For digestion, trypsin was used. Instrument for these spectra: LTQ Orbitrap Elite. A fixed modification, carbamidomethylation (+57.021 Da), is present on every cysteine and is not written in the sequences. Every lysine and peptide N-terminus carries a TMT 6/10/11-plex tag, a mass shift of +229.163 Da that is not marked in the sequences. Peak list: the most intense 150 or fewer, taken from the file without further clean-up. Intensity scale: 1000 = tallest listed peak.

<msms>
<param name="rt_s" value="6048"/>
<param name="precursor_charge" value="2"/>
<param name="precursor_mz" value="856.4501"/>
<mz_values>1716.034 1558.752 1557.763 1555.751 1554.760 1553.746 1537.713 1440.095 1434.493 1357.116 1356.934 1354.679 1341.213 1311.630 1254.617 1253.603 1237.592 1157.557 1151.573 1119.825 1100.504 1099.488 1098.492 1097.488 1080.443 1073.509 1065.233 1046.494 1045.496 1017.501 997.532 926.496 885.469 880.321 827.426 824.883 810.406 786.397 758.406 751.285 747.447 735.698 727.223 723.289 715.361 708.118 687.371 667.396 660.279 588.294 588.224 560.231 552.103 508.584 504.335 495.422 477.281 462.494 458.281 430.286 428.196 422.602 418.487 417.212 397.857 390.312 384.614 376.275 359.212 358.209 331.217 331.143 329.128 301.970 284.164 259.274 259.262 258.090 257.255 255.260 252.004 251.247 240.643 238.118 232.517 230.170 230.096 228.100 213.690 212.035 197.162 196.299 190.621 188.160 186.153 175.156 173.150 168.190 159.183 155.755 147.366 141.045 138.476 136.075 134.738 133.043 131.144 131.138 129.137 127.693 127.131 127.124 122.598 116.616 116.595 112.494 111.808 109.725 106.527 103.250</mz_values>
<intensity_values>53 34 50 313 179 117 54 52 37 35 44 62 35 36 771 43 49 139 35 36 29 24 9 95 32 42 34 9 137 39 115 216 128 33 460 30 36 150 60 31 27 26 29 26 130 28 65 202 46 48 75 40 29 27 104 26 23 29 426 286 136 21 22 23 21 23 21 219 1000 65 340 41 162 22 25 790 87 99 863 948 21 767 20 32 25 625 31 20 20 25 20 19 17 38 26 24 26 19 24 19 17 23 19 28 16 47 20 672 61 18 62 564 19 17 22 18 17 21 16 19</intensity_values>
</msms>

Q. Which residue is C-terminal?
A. Lysine (K)

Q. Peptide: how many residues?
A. A total of 10 residues.

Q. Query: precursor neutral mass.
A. Subtract 1.00728 from the m/z and multiply the result by 2: 1710.886 Da.

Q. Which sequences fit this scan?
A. EVPCAVCYQK [confident, 99%]

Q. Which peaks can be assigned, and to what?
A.
- reporter, 127.124
- reporter, 127.131
- reporter, 129.137
- reporter, 131.138
- reporter, 131.144
- imm(C(cam)), 133.043
- imm(Y), 136.075
- intact tag, 230.170
- internal PCA, 329.128
- internal CAV, 331.143
- a1, 331.217
- b1, 359.212
- y1, 376.275
- internal VPCA, 428.196
- a2, 430.286
- b2, 458.281
- y2, 504.335
- internal PCAVC, 588.224
- y3, 667.396
- a4, 687.371
- b4, 715.361
- internal PCAVCY, 751.285
- a5, 758.406
- b5, 786.397
- y4-NH3, 810.406
- y4, 827.426
- b6, 885.469
- y5, 926.496
- y6, 997.532
- a7, 1017.501
- b7, 1045.496
- b7 13C, 1046.494
- y7, 1157.557
- y8-NH3, 1237.592
- y8, 1254.617

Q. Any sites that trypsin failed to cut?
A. No missed sites.

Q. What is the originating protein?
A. Short-chain collagen C4-like (MGAL_10B066471, A0A8B6GUH0), residues 141 to 150; number of other genes with the same peptide: 1.

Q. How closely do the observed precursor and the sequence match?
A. By calculation the m/z is 856.4492, which means an error of +1.0 ppm.

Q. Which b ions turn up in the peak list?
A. b1, b2, b4, b5, b6 and b7.